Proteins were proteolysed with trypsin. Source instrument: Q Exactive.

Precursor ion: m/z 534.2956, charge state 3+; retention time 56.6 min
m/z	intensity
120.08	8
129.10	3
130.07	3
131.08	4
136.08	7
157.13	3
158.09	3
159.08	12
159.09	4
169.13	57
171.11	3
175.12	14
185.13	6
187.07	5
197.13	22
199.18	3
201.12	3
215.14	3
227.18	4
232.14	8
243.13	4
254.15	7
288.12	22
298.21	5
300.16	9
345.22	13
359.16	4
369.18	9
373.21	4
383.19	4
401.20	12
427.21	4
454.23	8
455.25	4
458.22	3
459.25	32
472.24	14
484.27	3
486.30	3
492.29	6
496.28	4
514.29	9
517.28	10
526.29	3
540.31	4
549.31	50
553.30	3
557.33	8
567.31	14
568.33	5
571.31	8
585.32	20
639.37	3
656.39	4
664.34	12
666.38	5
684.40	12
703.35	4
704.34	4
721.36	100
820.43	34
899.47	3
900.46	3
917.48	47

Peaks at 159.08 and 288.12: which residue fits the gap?
It works out to 129.04, which fits glutamate (E) (residue mass 129.04).

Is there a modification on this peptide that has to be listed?
No modifications to list.

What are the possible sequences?
TGEILAVPVGDGFLGR
Chance of being right: 99%

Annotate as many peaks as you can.
y1 (175.12) | y2 (232.14) | y3 (345.22) | y4 (492.29) | y5 (549.31) | y6 (664.34) | y7 (721.36) | y8 (820.43) | y9 (917.48) | y9++ (459.25) | b2 (159.08) | b3 (288.12) | b4 (401.20) | b5 (514.29) | b6 (585.32) | b7 (684.40) | y1-NH3 (158.09) | y7-H2O (703.35) | y9-H2O (899.47) | y9-NH3 (900.46) | b4-H2O (383.19) | b5-H2O (496.28) | b6-H2O (567.31) | b7-H2O (666.38) | a2 (131.08) | a4 (373.21) | a6 (557.33) | a7 (656.39) | int(LA-CO) (157.13) | int(VP-CO) (169.13) | int(AV) (171.11) | int(LA) (185.13) | int(GE) (187.07) | int(VP) (197.13) | int(IL-CO) (199.18) | int(EI-CO) (215.14) | int(IL) (227.18) | int(EI) (243.13) | int(PVG) (254.15) | int(ILA) (298.21) | int(GEI) (300.16) | int(PVGD) (369.18) | imm F (120.08)

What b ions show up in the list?
b2, b3, b4, b5, b6 and b7.